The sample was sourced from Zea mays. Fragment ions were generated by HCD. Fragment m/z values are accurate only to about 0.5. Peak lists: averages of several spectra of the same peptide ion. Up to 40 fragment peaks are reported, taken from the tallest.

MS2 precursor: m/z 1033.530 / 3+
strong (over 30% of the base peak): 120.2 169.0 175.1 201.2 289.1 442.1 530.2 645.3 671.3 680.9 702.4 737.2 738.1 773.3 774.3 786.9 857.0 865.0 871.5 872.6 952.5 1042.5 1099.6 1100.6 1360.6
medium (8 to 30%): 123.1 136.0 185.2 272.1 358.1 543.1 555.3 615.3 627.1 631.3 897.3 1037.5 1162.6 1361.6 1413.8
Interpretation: AGGEGGGGQGEGPYDAIVIGSGIGGLVAATQLAAK
P(correct): 0.90
Calculated mass: 3097.5680 Da | Bond coverage: 14 of 34 | Order not fixed by the main ion series: A1-G8, G10-A16, G20-I23, G25-L26, Q31-L32, A33-K35
Fragment annotation:
- y12, 1099.6
- y8, 773.3
- b18++, 786.9
- y9, 872.6
- y7, 702.4
- b17++, 737.2
- y12 isotope, 1100.6
- y11, 1042.5
- b9, 671.3
- b16, 1360.6
- y8 isotope, 774.3
- y5, 530.2
- y3, 289.1
- y6, 631.3
- Y immonium, 136.0
- y3-NH3 or b8++, 272.1
- b12-NH3, 897.3
- b8, 543.1
- b16 isotope, 1361.6
- y16, 1413.8